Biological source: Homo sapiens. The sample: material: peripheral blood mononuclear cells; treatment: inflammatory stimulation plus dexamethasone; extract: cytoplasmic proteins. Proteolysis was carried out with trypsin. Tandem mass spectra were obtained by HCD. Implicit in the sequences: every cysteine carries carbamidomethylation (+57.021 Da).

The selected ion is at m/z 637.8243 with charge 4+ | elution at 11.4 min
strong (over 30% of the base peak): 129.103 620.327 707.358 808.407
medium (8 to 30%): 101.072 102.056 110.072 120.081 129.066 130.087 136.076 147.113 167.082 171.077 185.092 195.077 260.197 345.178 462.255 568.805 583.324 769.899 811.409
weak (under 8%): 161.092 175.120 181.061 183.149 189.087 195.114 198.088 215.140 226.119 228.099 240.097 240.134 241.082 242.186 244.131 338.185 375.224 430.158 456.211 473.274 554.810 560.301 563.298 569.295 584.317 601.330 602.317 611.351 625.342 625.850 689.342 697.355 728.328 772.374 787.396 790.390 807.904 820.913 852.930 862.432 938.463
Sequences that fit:
- KTDKQPITSHLSSDTTTSGTSDLK	high
Calculated mass: 2547.2664 Da
Precursor error: +0.7 ppm
Protein's organism: Homo sapiens
Measured neutral mass: 2547.268 Da
Order not fixed by the main ion series: K1-D3, P6-H10, S12-D14
Ions assigned: 147.113: y1 +K, 260.197: y2 +L, 375.224: y3 +D, 462.255: y4 +S, 563.298: y5 +T, 620.327: y6 +G, 707.358: y7 +S, 808.407: y8 +T, 345.178: b3 +KTD, 473.274: b4 +K, 601.330: b5 +Q, 568.805: b10++, 625.342: b11++ +L, 769.899: b14++ +SSD, 129.103: y1-H2O, 130.087: y1-NH3, 242.186: y2-H2O, 602.317: y6-H2O, 689.342: y7-H2O, 790.390: y8-H2O, 583.324: b5-H2O, 560.301: b10-NH3++, 811.409: b15-H2O++, 862.432: b16-NH3++, 161.092: internal TS-CO, 171.077: internal TS-H2O, 189.087: internal TS, 215.140: internal IT, 226.119: internal QP, 244.131: internal DK, 338.185: internal SHL, 101.072: imm Q, 110.072: imm H